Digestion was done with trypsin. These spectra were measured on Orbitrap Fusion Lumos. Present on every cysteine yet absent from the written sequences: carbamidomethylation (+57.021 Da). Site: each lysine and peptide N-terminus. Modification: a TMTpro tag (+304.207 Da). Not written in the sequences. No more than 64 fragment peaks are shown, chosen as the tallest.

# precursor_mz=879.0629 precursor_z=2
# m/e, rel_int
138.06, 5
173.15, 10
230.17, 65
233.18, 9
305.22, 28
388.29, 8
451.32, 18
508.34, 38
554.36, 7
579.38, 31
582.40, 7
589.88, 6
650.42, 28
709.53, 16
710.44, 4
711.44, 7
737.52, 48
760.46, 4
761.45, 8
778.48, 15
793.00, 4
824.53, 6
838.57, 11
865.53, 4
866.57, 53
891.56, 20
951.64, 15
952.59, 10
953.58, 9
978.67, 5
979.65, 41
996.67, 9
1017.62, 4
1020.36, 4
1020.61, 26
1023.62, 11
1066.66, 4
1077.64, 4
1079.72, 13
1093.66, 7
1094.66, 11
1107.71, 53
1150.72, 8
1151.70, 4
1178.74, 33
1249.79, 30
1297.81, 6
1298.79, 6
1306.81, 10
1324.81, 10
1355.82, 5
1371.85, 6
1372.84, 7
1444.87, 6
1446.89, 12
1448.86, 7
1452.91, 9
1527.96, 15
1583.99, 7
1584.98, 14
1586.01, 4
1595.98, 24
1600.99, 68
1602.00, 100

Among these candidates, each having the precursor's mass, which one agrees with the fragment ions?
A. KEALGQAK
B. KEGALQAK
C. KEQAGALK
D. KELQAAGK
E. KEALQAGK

The answer is D.

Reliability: 0.99
Fragment annotation:
intact tag	305.22
y1+	451.32
y2+	508.34
b4++	554.36
y3+	579.38
b5++	589.88
y4+	650.42
a1+	709.53
b1+	737.52
y5-NH3+	761.45
y5+	778.48
a2+	838.57
b2+	866.57
y6+	891.56
b3+	979.65
y7+	1020.61
b4+	1107.71
b5+	1178.74
b6+	1249.79
b7+	1306.81